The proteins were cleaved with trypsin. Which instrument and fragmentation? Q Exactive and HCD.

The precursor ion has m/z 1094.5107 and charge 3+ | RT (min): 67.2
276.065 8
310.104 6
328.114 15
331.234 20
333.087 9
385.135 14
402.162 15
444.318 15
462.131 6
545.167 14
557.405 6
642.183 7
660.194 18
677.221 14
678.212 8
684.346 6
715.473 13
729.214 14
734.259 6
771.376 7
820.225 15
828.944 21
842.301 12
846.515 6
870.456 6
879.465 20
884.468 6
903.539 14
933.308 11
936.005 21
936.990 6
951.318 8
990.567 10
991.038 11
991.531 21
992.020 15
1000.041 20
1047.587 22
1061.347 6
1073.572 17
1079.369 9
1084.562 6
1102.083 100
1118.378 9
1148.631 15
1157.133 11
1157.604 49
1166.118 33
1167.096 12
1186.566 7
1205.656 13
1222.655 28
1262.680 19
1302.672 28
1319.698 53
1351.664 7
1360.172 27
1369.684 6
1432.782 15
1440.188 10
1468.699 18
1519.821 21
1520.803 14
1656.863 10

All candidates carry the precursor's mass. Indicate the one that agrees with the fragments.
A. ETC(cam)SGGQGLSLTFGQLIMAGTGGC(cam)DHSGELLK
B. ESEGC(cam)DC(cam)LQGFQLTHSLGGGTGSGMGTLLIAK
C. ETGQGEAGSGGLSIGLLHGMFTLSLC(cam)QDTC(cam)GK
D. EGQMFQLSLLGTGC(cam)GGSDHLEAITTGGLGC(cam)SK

The peptide is ESEGC(cam)DC(cam)LQGFQLTHSLGGGTGSGMGTLLIAK (B). Matching the b and y ions to the spectrum gives 0 for A, 30 for B, 1 for C and 0 for D.

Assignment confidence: high
Interpreted peaks:
- 276.065: internal C(cam)D
- 328.114: b3-H2O+
- 331.234: y3+
- 333.087: internal GC(cam)D
- 385.135: b4-H2O+
- 444.318: y4+
- 462.131: internal EGC(cam)D
- 545.167: b5-H2O+
- 557.405: y5+
- 660.194: b6-H2O+
- 678.212: b6+
- 715.473: y7+
- 820.225: b7-H2O+
- 828.944: y18++
- 846.515: y8+
- 870.456: y19-H2O++
- 879.465: y19++
- 903.539: y9+
- 933.308: b8-H2O+
- 936.005: y20++
- 951.318: b8+
- 990.567: y10+
- 991.038: y21-H2O++
- 991.531: y21-NH3++
- 1000.041: y21++
- 1047.587: y11+
- 1073.572: y22++
- 1079.369: b9+
- 1102.083: y23++
- 1118.378: b10-H2O+
- 1148.631: y12+
- 1157.604: y24-NH3++
- 1166.118: y24++
- 1205.656: y13+
- 1222.655: y25++
- 1262.680: y14+
- 1302.672: y26++
- 1319.698: y15+
- 1351.664: y27-NH3++
- 1360.172: y27++
- 1432.782: y16+
- 1440.188: y28++
- 1468.699: y29++
- 1519.821: y17+
- 1656.863: y18+